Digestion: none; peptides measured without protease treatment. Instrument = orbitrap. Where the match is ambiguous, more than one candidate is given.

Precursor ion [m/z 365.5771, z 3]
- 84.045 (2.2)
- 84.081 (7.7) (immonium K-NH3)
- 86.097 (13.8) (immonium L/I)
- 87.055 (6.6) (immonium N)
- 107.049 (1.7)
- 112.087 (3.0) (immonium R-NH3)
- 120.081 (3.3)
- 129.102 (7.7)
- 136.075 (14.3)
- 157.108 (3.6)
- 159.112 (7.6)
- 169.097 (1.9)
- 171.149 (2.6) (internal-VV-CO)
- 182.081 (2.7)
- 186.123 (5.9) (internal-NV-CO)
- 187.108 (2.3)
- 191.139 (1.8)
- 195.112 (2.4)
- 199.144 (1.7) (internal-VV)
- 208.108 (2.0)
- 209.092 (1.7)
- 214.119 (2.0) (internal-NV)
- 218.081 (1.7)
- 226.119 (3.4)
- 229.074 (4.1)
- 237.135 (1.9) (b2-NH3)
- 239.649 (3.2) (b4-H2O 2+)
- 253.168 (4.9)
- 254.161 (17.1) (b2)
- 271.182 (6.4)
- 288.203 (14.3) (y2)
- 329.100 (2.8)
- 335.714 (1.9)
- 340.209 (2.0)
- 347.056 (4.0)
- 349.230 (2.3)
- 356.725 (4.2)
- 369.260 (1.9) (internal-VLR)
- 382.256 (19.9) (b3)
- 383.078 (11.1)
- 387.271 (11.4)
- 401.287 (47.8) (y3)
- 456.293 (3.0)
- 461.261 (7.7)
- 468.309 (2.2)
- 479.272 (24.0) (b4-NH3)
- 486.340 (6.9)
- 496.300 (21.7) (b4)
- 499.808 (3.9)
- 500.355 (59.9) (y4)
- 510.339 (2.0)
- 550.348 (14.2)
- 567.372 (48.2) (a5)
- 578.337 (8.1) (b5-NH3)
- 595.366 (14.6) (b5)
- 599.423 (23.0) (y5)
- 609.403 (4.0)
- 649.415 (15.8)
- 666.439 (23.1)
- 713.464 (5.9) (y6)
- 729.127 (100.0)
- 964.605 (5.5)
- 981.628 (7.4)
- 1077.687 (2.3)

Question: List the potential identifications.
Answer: RPKNVVLRL (secure)

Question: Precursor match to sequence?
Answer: Since the calculated m/z is 365.5767, the error works out to +1.0 ppm.

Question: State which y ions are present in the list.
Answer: y2, y3, y4, y5 and y6.

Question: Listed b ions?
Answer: b2, b3, b4 and b5.

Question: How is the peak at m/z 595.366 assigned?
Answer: The peak at m/z 595.366 is assigned to b5, which represents the first 5 residues (RPKNV), charge 1+.